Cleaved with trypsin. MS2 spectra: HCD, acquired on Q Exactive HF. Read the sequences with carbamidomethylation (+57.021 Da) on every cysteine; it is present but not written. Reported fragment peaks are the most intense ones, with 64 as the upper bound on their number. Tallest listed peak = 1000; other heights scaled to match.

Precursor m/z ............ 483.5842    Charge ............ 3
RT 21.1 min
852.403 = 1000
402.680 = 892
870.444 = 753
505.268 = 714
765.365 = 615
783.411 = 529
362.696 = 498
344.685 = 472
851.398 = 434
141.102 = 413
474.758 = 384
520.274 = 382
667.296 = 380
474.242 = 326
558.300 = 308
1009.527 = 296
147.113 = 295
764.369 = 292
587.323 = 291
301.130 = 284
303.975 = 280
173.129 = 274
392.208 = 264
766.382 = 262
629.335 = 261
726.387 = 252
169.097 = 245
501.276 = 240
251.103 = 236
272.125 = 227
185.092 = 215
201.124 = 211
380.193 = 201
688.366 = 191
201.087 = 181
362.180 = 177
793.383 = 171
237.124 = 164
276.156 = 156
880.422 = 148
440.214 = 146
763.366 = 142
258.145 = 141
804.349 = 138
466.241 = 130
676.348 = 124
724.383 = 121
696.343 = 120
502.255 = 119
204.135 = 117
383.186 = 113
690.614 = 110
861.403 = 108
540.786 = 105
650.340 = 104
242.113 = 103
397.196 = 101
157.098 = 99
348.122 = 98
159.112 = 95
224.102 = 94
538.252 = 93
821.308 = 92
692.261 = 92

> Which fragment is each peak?
505.27 [y10++] | 141.10 [a2] | 474.24 [b11++] | 1009.53 [y10] | 147.11 [y1] | 169.10 [b2] | 276.16 [y2] | 440.21 [b5] | 258.15 [y2-H2O] | 676.35 [y14++] | 502.26 [y4] | 540.79 [y11++]

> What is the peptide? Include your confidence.
  PAEAAPGAGPKPEEK [99%]

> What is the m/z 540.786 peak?
For m/z 540.786, the assignment is y11++: the last 11 residues (APGAGPKPEEK), charge 2+.

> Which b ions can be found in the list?
b2, b5 and b11.

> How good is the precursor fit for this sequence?
A theoretical m/z of 483.5842 puts the error at 0.0 ppm.